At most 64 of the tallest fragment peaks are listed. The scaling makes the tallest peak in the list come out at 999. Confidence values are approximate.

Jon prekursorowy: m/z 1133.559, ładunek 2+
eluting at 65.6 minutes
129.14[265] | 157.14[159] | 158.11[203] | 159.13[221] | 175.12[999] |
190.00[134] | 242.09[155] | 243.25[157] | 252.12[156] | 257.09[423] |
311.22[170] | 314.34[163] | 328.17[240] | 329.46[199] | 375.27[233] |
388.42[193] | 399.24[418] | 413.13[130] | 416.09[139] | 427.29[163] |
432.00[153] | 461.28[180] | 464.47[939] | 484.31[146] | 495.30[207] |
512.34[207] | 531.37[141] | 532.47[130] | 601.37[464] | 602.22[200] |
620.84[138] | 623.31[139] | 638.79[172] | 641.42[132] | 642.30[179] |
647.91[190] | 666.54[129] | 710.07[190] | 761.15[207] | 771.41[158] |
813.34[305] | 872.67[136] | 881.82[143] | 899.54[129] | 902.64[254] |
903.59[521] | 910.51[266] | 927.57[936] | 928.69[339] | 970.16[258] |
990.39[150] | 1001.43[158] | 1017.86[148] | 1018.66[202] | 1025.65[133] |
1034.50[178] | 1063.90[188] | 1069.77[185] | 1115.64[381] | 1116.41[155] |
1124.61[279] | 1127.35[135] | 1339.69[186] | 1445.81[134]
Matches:
  GAQAALEYGESFDGIRPETVR - 0.99
Elemental formula: C98H152N28O34
Explained intensity: 51%
Bond coverage: 11 of 20
Measured neutral mass: 2265.103 Da
Peak identities:
* 129.14 = b2
* 157.14 = y1-H2O
* 158.11 = y1-NH3
* 175.12 = y1
* 257.09 = b3
* 311.22 = b4-NH3
* 328.17 = b4
* 375.27 = y3
* 399.24 = b5
* 484.31 = a6
* 495.30 = b6-NH3
* 512.34 = b6
* 601.37 = y5
* 602.22 = y5 13C
* 623.31 = b7-H2O
* 638.79 = y11^2+
* 641.42 = b7
* 813.34 = y14^2+
* 910.51 = y8-NH3
* 927.57 = y8
* 928.69 = y8 13C
* 970.16 = y17^2+
* 990.39 = b10
* 1025.65 = y9-NH3
* 1069.77 = y19^2+
* 1124.61 = precursor-H2O^2+
* 1339.69 = b13

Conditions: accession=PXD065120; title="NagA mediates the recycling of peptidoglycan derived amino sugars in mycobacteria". Sample: Mycolicibacterium smegmatis. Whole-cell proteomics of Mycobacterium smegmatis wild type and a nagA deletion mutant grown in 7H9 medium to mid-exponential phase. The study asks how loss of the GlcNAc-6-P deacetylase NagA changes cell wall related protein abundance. Conditions of this sample: material: whole cells; medium: Middlebrook 7H9; time: mid-exponential phase (OD600 0.8); genotype: wild type. Digestion enzyme: trypsin. These spectra were measured on Orbitrap Fusion. Fragment m/z values are accurate only to about 0.5.